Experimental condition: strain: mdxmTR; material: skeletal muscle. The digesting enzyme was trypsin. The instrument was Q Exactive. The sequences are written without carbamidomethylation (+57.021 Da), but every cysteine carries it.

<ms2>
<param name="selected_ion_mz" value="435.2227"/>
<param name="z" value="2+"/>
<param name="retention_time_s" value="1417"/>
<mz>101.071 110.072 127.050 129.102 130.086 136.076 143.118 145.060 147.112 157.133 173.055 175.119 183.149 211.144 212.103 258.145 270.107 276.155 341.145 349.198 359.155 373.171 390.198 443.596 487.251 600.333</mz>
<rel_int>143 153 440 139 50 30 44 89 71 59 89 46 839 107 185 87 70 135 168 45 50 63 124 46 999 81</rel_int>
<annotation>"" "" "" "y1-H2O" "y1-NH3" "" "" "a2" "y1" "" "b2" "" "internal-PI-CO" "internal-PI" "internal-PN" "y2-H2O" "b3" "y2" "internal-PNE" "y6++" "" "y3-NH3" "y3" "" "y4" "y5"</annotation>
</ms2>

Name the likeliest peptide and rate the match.
1. GDPIPNEK, 99%